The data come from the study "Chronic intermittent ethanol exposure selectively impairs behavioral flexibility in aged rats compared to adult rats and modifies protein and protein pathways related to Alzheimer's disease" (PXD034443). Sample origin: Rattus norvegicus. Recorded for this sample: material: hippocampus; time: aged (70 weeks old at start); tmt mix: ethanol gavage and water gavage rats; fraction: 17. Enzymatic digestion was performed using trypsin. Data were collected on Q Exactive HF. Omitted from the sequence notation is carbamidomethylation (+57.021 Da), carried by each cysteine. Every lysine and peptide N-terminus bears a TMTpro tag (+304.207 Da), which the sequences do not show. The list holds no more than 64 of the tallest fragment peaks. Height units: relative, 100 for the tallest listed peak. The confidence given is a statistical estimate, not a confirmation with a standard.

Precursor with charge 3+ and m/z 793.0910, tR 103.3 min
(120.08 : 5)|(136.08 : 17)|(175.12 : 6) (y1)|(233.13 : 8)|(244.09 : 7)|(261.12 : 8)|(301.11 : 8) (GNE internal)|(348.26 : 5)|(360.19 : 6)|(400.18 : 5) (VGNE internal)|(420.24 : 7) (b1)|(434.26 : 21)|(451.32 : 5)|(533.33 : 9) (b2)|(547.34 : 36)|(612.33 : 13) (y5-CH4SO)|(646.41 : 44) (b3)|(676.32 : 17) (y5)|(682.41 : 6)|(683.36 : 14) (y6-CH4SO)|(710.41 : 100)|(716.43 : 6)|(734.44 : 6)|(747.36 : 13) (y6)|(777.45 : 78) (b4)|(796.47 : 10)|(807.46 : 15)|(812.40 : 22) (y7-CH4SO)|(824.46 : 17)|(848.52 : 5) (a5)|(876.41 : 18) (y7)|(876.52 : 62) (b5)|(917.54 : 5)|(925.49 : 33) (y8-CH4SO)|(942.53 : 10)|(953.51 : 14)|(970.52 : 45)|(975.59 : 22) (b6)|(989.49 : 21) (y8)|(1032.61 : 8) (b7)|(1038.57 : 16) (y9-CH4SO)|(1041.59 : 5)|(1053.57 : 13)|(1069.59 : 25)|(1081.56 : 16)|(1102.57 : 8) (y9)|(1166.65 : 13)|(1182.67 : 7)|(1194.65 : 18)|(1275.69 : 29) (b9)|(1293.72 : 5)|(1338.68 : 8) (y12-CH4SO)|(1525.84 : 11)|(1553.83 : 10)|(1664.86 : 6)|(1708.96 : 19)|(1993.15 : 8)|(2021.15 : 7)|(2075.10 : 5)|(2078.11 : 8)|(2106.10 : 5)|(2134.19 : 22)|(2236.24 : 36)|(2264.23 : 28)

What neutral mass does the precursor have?
Computed: 2376.251 Da. Method: (m/z − 1.00728) × 3.

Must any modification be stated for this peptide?
Yes. On the peptide: oxidation on M15.

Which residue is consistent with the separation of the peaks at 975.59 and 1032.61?
For a gap of 57.02, the match is glycine (G), with residue mass 57.02.

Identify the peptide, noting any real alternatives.
DILMVVGNEIIEAPM[Oxidation]AWR
Match probability: 99%

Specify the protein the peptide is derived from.
Glycine amidinotransferase, mitochondrial (Gatm, P50442), residues 170 to 187; the same sequence is also encoded elsewhere (other genes: 1).

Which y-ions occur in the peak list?
y1, y5, y6, y7, y8 and y9.

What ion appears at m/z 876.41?
m/z 876.41, ion y7, the last 7 residues (EAPMAWR), charge 1+.